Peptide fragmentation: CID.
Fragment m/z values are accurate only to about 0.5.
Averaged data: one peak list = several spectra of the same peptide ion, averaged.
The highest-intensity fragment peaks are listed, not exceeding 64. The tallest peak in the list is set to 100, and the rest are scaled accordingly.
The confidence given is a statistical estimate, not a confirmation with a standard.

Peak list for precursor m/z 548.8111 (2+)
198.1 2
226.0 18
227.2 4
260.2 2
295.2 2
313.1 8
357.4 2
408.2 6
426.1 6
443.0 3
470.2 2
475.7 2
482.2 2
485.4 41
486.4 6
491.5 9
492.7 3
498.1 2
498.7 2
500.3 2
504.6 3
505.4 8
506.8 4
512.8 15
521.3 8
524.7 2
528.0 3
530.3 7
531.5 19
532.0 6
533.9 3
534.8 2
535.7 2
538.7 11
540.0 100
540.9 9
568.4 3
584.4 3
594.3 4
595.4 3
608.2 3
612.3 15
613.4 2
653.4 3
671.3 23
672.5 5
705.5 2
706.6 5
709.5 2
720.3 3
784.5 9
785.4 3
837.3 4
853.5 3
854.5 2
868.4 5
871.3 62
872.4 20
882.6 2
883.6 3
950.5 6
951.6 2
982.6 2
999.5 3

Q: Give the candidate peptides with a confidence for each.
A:
  PQSLWPQIK: firm, 99%

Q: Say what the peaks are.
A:
198.1 a2
226.0 b2
260.2 y2
313.1 b3
408.2 b4-H2O
426.1 b4
485.4 y4
486.4 y4 isotope
491.5 y8-H2O++
540.0 p-H2O++
594.3 b5-H2O
612.3 b5
613.4 b5 isotope
671.3 y5
709.5 b6
784.5 y6
785.4 y6 isotope
837.3 b7
853.5 y7-H2O
871.3 y7
872.4 y7 isotope
950.5 b8
951.6 b8 isotope
999.5 y8

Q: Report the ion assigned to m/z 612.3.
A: The annotation at m/z 612.3 is b5, which stands for the first 5 residues (PQSLW), charge 1+.